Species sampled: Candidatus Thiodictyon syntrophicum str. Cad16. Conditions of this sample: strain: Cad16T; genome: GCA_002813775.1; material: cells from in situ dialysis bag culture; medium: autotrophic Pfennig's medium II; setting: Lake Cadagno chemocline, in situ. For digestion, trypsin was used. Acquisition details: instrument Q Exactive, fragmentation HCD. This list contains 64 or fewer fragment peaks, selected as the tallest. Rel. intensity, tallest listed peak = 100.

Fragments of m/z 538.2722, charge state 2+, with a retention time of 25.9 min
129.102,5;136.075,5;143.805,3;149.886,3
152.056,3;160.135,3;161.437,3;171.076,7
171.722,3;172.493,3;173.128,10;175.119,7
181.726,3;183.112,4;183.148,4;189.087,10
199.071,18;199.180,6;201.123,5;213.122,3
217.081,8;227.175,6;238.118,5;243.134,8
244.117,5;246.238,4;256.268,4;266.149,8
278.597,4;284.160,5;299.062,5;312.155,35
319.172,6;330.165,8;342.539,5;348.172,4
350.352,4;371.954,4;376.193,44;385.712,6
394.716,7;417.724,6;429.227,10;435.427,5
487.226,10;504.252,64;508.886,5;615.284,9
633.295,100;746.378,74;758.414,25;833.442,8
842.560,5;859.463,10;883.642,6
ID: ESILEQGGSR
How sure: confident
Lower-ranked matches: -
Chemical formula: C43H74N14O18
Theoretical neutral mass: 1074.5306 Da
Protein: oligopeptidase A (THSYN_11230, A0A2K8U7T9)
Peak annotations:
129.102,5 = ?;136.075,5 = ?;143.805,3 = ?;149.886,3 = ?
152.056,3 = ?;160.135,3 = ?;161.437,3 = ?;171.076,7 = ?
171.722,3 = ?;172.493,3 = ?;173.128,10 = int(SI-CO);175.119,7 = y_1
181.726,3 = ?;183.112,4 = int(SI-H2O);183.148,4 = ?;189.087,10 = a_2
199.071,18 = b_2-H2O;199.180,6 = int(IL-CO);201.123,5 = int(SI);213.122,3 = ?
217.081,8 = b_2;227.175,6 = int(IL);238.118,5 = ?;243.134,8 = int(LE)
244.117,5 = y_5-NH3++;246.238,4 = ?;256.268,4 = ?;266.149,8 = ?
278.597,4 = ?;284.160,5 = ?;299.062,5 = ?;312.155,35 = b_3-H2O
319.172,6 = y_3;330.165,8 = b_3;342.539,5 = ?;348.172,4 = ?
350.352,4 = ?;371.954,4 = ?;376.193,44 = y_4;385.712,6 = ?
394.716,7 = ?;417.724,6 = ?;429.227,10 = ?;435.427,5 = ?
487.226,10 = y_5-NH3;504.252,64 = y_5;508.886,5 = ?;615.284,9 = y_6-H2O
633.295,100 = y_6;746.378,74 = y_7;758.414,25 = ?;833.442,8 = ?
842.560,5 = ?;859.463,10 = y_8;883.642,6 = ?